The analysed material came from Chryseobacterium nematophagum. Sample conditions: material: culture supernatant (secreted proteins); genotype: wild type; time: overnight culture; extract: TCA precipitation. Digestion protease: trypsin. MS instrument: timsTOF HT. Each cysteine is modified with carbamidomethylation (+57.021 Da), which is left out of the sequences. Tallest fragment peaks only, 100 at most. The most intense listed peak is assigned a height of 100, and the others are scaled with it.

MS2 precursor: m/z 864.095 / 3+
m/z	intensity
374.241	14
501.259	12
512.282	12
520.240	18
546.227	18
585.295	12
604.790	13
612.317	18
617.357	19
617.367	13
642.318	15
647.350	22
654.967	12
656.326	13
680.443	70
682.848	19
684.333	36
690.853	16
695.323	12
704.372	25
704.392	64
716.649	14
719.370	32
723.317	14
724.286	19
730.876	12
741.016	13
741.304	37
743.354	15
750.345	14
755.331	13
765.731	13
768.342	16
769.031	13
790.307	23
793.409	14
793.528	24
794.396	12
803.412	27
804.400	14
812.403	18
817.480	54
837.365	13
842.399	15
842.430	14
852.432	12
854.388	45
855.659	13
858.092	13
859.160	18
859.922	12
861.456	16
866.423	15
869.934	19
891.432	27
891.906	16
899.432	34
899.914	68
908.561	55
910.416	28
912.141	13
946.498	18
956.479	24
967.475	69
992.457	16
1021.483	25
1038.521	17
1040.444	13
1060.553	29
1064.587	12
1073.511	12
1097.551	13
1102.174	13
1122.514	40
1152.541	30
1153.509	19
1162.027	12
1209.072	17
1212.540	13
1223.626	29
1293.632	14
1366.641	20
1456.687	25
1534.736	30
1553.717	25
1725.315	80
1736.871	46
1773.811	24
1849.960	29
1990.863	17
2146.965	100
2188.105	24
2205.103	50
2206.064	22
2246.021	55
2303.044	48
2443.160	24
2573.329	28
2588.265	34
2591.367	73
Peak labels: y5 at 617.357 | y6 at 704.392 | y7 at 817.480 | y9 at 1060.553 | y10 at 1223.626 | y10(2+) at 612.317 | y14(2+) at 812.403 | y15 at 1736.871 | y16 at 1849.960 | y19 at 2205.103 | b7 at 741.304 | b8 at 854.388 | b9 at 967.475 | b10 at 1038.521 | b16 at 1773.811 | y11-17 at 1293.632 | y13-18 at 1534.736 | y19-17 at 2188.105 | b7-17 at 724.286 | b8-17 at 837.365 | b10-17 at 1021.483 | p-18(3+) at 858.092 | int. YNEL at 520.240
Proposed peptide: VDGNPEEILAQNSYNELSQLQTK (confidence 0.90)
Formula: C110H176N30O42; Monoisotopic mass: 2589.2558 Da; Matched intensity: 28%; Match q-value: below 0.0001; Source protein: RHS repeat-associated core domain-containing protein (D1632_15395, A0A3M7L9P9); Protein positions: 503-525